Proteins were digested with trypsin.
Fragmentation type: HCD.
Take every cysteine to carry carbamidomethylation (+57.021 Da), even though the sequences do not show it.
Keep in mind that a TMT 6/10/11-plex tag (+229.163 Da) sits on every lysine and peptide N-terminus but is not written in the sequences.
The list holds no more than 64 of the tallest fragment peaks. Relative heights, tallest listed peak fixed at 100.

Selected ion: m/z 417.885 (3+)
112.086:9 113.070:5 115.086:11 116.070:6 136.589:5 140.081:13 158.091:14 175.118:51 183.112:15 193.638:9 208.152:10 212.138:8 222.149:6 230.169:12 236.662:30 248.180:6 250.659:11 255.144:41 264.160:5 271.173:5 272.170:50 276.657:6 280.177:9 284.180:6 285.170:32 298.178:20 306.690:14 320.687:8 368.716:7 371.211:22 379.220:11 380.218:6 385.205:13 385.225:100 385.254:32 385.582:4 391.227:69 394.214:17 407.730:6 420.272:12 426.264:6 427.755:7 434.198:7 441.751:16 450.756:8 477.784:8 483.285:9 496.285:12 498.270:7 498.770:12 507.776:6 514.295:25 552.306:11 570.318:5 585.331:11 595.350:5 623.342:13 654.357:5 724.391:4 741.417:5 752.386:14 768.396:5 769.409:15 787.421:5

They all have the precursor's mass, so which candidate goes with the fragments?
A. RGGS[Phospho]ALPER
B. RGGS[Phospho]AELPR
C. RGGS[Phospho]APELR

B; RGGS[Phospho]AELPR. Totals of matched b and y ions: 6 for A, 10 for B and 6 for C.

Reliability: 0.99
Peak annotations: 112.086 (Imm-R-NH3), 136.589 (y2²⁺), 158.091 (y1-NH3), 175.118 (y1), 193.638 (b1²⁺), 222.149 (b2²⁺), 230.169 (whole tag), 250.659 (b3²⁺), 255.144 (y2-NH3), 272.170 (y2), 285.170 (b4-H3PO4²⁺), 320.687 (b5-H3PO4²⁺), 385.205 (b6-H3PO4²⁺), 385.225 (p-H3PO4³⁺), 385.254 (y3), 426.264 (b2-NH3), 434.198 (b6²⁺), 441.751 (b7-H3PO4²⁺), 483.285 (b3-NH3), 496.285 (y4-H2O), 514.295 (y4), 585.331 (y5), 654.357 (y6-H3PO4), 768.396 (y8-H3PO4), 769.409 (b6-H3PO4)